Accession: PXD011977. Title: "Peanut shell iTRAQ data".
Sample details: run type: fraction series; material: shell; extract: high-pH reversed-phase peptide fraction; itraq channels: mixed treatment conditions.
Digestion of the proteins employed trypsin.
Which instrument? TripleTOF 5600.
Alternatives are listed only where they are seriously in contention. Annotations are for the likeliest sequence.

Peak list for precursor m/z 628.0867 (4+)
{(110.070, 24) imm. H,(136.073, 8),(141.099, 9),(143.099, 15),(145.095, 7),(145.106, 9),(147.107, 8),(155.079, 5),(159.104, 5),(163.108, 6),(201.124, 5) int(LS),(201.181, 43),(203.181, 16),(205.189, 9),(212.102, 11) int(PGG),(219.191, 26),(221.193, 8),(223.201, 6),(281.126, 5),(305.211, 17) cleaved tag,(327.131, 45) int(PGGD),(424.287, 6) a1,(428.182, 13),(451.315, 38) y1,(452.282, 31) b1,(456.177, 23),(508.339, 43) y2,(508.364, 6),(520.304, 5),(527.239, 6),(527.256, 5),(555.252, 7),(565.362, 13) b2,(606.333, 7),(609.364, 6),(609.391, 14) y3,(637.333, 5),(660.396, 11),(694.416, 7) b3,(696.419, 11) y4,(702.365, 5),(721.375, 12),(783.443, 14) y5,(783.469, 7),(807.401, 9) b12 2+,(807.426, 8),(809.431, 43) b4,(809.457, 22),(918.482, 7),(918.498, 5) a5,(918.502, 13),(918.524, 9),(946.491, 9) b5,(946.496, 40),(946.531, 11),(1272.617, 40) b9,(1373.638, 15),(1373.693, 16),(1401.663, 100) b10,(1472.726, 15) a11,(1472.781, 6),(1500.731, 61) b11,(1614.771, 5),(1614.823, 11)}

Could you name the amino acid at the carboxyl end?
Lysine (K)

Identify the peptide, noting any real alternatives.
1. [iTRAQ8plex]-FLEDHPGGDEVLLSSTGK[iTRAQ8plex]	99%